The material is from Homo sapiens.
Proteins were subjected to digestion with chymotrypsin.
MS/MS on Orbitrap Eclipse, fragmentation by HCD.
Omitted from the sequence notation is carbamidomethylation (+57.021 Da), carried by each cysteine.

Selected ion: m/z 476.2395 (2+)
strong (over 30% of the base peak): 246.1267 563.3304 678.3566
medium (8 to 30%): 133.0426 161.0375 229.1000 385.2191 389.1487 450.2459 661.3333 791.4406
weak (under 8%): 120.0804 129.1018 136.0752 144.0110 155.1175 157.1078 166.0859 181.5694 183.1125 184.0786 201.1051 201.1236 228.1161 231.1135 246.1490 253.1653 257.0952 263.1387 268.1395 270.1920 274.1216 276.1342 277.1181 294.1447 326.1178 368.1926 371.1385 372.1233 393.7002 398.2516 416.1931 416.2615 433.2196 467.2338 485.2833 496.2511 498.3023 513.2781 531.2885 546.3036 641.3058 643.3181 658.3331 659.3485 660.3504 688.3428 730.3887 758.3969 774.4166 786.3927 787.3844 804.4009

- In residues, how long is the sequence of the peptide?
  7 residues.

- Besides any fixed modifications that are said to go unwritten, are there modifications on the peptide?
  Modifications to report: none.

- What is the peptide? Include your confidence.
  CLDLRQF
Conf.: very high, 99%

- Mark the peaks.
  y1: 166.09
y2: 294.14
y3: 450.25
y4: 563.33
y5: 678.36
y6: 791.44
b2: 274.12
b3: 389.15
b5: 658.33
b6: 786.39
b6++: 393.70
y2-H2O: 276.13
y2-NH3: 277.12
y3-NH3: 433.22
y4-NH3: 546.30
y5-H2O: 660.35
y5-NH3: 661.33
y6-NH3: 774.42
b3-H2O: 371.14
b5-NH3: 641.31
a1: 133.04
a2: 246.13
a6: 758.40
prec-H2O++: 467.23
internal LR: 270.19
internal DLR: 385.22
internal LRQ: 398.25
internal LDLR: 498.30
internal DLRQ: 513.28
immonium F: 120.08

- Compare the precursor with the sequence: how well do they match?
  The error is +0.1 ppm, given a calculated m/z of 476.2395.

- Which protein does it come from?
  Neuronal membrane glycoprotein M6-a (GPM6A, P51674), residues 174 to 180.